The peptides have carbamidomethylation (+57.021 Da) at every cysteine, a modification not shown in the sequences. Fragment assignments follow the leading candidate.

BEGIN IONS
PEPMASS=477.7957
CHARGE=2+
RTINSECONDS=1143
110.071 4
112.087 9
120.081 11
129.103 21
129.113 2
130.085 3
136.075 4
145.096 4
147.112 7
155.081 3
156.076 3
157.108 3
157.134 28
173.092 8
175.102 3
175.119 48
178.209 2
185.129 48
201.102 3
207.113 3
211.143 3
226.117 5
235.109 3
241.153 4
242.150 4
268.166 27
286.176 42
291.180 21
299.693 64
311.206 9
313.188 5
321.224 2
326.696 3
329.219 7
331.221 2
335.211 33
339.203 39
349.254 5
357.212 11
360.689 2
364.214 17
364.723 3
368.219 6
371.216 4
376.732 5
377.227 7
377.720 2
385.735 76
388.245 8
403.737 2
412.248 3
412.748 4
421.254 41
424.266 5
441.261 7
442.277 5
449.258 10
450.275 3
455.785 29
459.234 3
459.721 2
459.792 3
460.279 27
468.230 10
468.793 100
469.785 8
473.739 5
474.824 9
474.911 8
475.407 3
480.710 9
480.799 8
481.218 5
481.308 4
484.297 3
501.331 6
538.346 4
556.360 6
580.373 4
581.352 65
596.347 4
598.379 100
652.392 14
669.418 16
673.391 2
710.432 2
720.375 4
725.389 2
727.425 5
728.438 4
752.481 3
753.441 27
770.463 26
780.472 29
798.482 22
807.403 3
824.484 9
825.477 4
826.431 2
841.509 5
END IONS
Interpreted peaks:
* 175.119 = y1 +R
* 331.221 = y2 +R
* 388.245 = y3 +G
* 501.331 = y4 +L
* 598.379 = y5 +P
* 299.693 = y5^2
* 669.418 = y6 +A
* 335.211 = y6^2
* 770.463 = y7 +T
* 385.735 = y7^2
* 841.509 = y8 +A
* 421.254 = y8^2
* 185.129 = b2 +LA
* 286.176 = b3 +T
* 357.212 = b4 +A
* 780.472 = b8
* 157.108 = y1-18
* 371.216 = y3-17
* 484.297 = y4-17
* 581.352 = y5-17
* 291.180 = y5-17^2
* 652.392 = y6-17
* 326.696 = y6-17^2
* 753.441 = y7-17
* 376.732 = y7-18^2
* 377.227 = y7-17^2
* 412.248 = y8-18^2
* 268.166 = b3-18
* 339.203 = b4-18
* 157.134 = a2
* 329.219 = a4
* 752.481 = a8
* 468.793 = precursor-18^2
* 145.096 = int. AT-28
* 155.081 = int. AT-18
* 173.092 = int. AT
* 211.143 = int. PL
* 424.266 = int. PLGR
* 112.087 = Imm-R-17
* 129.113 = Imm-R
Leading candidate: LATAPLGRR
Confidence: very high
Mods: none; Formula: C41H75N15O11; Calculated mass: 953.5770 Da; Explained intensity: 72%; Stretches of unproven order: none

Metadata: Recorded for this sample: run type: standard. Peptide fragmentation: HCD. Sample: chemically synthesised peptides.